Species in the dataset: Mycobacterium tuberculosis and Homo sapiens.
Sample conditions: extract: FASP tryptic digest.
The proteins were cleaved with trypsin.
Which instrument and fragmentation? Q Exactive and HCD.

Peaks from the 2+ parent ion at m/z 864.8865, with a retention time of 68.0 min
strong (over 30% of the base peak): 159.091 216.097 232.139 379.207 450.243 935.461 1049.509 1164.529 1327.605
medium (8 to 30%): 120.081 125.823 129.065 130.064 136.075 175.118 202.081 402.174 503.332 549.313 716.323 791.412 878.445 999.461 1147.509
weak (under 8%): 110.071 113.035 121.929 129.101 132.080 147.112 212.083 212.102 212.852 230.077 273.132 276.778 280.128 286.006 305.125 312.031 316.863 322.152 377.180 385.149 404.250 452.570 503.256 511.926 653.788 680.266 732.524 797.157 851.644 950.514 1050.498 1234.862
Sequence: TNWYDNGSNQVAFGR
Probability correct: 99%
Modified residues: none
Formula: C75H105N23O25
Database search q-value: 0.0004
Measured neutral mass: 1727.758 Da
Residues the ladder does not order: T1-N2, N9-Q10
Peak annotations: 120.081 (imm(F)), 136.075 (imm(Y)), 159.091 (imm(W)), 175.118 (y(1)), 202.081 (internal SN), 216.097 (b(2)), 230.077 (internal DN), 232.139 (y(2)), 379.207 (y(3)), 385.149 (b(3)-NH3), 402.174 (b(3)), 450.243 (y(4)), 549.313 (y(5)), 680.266 (b(5)), 791.412 (y(7)), 878.445 (y(8)), 935.461 (y(9)), 1049.509 (y(10)), 1147.509 (y(11)-NH3), 1164.529 (y(11)), 1327.605 (y(12))